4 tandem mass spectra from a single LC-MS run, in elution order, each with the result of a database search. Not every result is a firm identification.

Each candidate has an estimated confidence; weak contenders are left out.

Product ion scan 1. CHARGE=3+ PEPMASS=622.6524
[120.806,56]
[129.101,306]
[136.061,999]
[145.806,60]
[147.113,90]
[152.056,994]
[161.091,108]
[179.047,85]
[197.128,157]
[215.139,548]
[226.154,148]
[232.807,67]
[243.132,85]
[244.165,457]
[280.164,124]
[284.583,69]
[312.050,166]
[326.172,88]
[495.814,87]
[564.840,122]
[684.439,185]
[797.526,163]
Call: ELTSTC[Carbamidomethyl]S[Phospho]PIISKPKPK
Assignment confidence: tentative
Alternative assignments: ELTS[Phospho]TC[Carbamidomethyl]SPIISKPKPK (doubtful); ELT[Phospho]STC[Carbamidomethyl]SPIISKPKPK (doubtful); ELTST[Phospho]C[Carbamidomethyl]SPIISKPKPK (doubtful)
Positional isomers that this scan does not fully resolve.
Annotated peaks, assuming the first: 129.101 y1-18 | 147.113 y1 | 215.139 a2 | 226.154 y2-18 | 243.132 b2 | 244.165 y2 | 326.172 b3-18 | 495.814 y9-17^2 | 684.439 y6 | 797.526 y7

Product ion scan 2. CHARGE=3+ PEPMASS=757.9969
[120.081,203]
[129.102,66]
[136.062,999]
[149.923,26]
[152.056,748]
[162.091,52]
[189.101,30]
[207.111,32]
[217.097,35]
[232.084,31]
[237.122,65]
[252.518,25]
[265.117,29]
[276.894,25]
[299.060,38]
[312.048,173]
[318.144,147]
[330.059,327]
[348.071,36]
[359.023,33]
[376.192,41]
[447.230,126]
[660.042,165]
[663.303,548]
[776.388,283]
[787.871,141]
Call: FSTYTS[Phospho]DKDENKLSEASGGR
Assignment confidence: tentative
Alternative assignments: FS[Phospho]TYTSDKDENKLSEASGGR (doubtful); FST[Phospho]YTSDKDENKLSEASGGR (doubtful)
Positional isomers that this scan does not fully resolve.
Annotated peaks, assuming the first: 120.081 imm(F) | 207.111 a2 | 217.097 b2-18 | 318.144 b3-18 | 376.192 y4 | 447.230 y5 | 663.303 y7 | 776.388 y8 | 787.871 y15-98^2

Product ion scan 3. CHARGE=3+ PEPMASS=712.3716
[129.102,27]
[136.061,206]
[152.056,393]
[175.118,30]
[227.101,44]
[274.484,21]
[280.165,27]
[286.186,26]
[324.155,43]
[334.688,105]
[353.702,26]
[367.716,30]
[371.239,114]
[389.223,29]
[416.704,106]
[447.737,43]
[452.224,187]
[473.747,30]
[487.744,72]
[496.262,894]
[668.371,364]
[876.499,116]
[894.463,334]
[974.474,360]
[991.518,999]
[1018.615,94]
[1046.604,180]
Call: VRPGS[Phospho]ALAAAVAPPEPAEPVR
Assignment confidence: fairly confident
Cleavages seen: 8 of 20
Annotated peaks: 175.118 y1 | 227.101 int PE | 324.155 int PPE | 334.688 y6^2 | 367.716 b8-98^2 | 371.239 y3 | 416.704 b8^2 | 447.737 y8^2 | 452.224 b9^2 | 487.744 b10^2 | 496.262 y9^2 | 668.371 y6 | 876.499 b10-98 | 894.463 y8 | 974.474 b10 | 991.518 y9 | 1046.604 b12-98

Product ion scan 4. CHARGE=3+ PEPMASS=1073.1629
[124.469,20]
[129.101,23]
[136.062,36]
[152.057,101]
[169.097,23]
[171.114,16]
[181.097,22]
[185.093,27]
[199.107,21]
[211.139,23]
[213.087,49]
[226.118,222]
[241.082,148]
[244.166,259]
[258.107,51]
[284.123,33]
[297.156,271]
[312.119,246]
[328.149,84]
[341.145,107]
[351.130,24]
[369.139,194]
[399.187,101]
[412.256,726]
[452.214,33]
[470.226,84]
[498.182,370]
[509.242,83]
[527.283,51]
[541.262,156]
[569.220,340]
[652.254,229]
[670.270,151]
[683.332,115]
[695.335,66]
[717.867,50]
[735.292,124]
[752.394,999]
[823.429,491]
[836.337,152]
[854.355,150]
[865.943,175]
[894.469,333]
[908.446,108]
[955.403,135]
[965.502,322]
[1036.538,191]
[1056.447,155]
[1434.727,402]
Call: [Acetyl]-S[Phospho]EAGEATTTTTTTLPQAPTEAAAAAPQDPAPK
Assignment confidence: confident
Cleavages seen: 10 of 31
Annotated peaks: 129.101 y1-18 | 169.097 int AP | 171.114 int PT-28 | 181.097 int PT-18 | 185.093 int DP-28 | 199.107 int PT | 213.087 int DP | 226.118 int PQ | 241.082 b2-98 | 244.166 y2 | 258.107 int EAG | 284.123 int DPA | 297.156 int PQA | 312.119 b3-98 | 328.149 int PTE | 341.145 int PQD | 369.139 b4-98 | 399.187 int APTE | 412.256 y4 | 470.226 int PTEAA | 498.182 b5-98 | 527.283 y5 | 541.262 int PTEAAA | 569.220 b6-98 | 670.270 b7-98 | 717.867 y15^2 | 752.394 y7 | 823.429 y8 | 865.943 y18^2 | 894.469 y9 | 965.502 y10 | 1036.538 y11 | 1434.727 y15

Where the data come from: Sample species: Homo sapiens. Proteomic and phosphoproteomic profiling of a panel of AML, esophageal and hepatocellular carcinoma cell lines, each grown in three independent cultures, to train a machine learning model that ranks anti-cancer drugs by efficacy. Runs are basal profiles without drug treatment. Sample conditions: material: cancer cell line. Protein digestion was performed with trypsin. MS instrument: Q Exactive Plus.